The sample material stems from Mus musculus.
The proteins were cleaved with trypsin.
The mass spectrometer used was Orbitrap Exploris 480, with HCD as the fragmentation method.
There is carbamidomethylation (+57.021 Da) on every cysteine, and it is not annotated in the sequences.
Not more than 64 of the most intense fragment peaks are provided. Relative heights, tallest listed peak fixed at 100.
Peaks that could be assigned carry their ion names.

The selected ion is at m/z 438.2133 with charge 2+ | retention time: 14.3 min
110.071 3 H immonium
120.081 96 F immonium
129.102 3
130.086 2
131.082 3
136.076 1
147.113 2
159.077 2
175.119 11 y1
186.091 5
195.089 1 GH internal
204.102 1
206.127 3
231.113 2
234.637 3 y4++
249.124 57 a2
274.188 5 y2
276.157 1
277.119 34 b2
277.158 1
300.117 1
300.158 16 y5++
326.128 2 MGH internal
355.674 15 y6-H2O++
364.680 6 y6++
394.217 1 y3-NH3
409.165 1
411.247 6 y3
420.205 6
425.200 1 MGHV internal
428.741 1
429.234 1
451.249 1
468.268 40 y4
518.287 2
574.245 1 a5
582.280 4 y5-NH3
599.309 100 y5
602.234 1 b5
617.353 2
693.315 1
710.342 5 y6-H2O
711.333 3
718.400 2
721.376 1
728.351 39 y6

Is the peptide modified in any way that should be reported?
No modifications to list.

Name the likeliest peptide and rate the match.
1) FEMGHVR	99%

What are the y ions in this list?
y1, y2, y3, y4, y5 and y6.

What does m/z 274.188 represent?
The peak at m/z 274.188 belongs to y2, i.e. the last 2 residues (VR), charge 1+.

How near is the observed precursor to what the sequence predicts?
The calculated m/z equals 438.2133; accordingly, the error equals +0.1 ppm.

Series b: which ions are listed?
b2 and b5.